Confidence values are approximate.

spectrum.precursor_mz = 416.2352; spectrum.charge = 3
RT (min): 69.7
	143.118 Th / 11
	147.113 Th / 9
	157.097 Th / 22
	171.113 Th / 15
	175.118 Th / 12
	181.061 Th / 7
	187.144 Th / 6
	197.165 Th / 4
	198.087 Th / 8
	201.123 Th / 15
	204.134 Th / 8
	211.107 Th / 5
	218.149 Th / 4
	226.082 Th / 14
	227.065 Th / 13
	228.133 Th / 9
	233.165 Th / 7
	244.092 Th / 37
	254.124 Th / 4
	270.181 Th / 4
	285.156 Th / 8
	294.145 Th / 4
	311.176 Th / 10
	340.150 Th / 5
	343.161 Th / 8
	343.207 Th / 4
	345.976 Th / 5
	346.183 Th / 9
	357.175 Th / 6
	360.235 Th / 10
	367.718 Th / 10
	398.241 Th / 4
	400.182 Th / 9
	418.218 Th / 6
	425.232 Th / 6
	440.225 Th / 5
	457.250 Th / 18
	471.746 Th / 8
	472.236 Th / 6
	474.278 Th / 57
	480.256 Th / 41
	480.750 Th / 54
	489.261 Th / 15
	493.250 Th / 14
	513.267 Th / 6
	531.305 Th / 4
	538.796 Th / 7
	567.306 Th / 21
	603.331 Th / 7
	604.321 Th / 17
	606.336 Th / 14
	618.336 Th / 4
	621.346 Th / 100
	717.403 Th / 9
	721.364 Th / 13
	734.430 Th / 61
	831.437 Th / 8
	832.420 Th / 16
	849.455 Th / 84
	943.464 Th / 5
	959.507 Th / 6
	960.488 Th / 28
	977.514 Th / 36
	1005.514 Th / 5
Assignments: 147.113 y1, 204.134 y2, 360.235 y3, 474.278 y4, 621.346 y5, 311.176 y5++, 734.430 y6, 367.718 y6++, 849.455 y7, 425.232 y7++, 977.514 y8, 489.261 y8++, 538.796 y9++, 567.306 y10++, 171.113 b2, 270.181 b3, 398.241 b4, 513.267 b5, 343.207 y3-NH3, 457.250 y4-NH3, 604.321 y5-NH3, 717.403 y6-NH3, 959.507 y8-H2O, 960.488 y8-NH3, 480.256 y8-H2O++, 480.750 y8-NH3++, 143.118 a2, 157.097 internal-GV, 228.133 internal-VQ, 244.092 internal-QD, 285.156 internal-GVQ, 343.161 internal-VQD, 357.175 internal-QDL, 400.182 internal-GVQD, 418.218 internal-FNR, 531.305 internal-LFNR
Top hit: LGVQDLFNRGK, probability 99%
PTMs: none; Monoisotopic mass: 1245.6830 Da; Error: +0.6 ppm; Share of listed intensity explained: 77%; Backbone bonds with an ion: 10 of 10; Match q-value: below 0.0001; Precursor neutral mass: 1245.684 Da; Residues the ladder does not order: none

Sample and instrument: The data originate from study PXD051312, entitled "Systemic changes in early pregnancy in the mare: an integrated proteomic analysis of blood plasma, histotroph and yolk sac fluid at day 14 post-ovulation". In terms of species, the sample is from Equus caballus. For digestion, trypsin was used. Fragmentation type: HCD.